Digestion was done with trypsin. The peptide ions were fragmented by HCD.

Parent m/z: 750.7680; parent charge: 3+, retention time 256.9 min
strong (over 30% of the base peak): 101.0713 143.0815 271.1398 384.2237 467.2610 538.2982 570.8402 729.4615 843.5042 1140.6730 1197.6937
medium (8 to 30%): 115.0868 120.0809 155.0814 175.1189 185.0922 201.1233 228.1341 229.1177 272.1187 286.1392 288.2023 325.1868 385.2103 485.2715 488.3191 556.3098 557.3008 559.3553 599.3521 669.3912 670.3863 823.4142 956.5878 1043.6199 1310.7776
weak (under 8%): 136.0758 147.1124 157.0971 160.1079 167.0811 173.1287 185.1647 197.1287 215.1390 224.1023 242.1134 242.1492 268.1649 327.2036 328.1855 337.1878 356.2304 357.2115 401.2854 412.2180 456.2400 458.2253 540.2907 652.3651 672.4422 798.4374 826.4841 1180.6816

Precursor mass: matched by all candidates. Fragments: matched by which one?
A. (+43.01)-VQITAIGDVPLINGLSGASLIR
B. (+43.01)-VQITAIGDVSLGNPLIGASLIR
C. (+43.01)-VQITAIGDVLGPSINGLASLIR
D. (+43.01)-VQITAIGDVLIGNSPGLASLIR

C
Counting the matched b and y ions gives 12 for A, 13 for B, 21 for C and 16 for D.

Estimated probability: 99%
Ions assigned: imm. Q 101.07, a1 115.09, b1 143.08, GP internal 155.08, PS-CO internal 157.10, PS-H2O internal 167.08, SI-CO internal 173.13, y1 175.12, PS internal 185.09, IT-H2O internal 197.13, SI internal 201.12, IT internal 215.14, GPS-H2O internal 224.10, IN internal 228.13, GPS internal 242.11, QI internal 242.15, LGP internal 268.16, b2 271.14, IGD internal 286.14, y2 288.20, DVL internal 328.19, a3 356.23, b3 384.22, IGDV internal 385.21, y3 401.29, PSIN internal 412.22, b4-H2O 467.26, b4 485.27, y4 488.32, b5-H2O 538.30, b5 556.31, y5 559.36, y11^2 570.84, y12^2 599.35, b6-NH3 652.37, b6 669.39, y6 672.44, y7 729.46, y8-NH3 826.48, y8 843.50, y9 956.59, y10 1043.62, y11 1140.67, y12 1197.69, y13 1310.78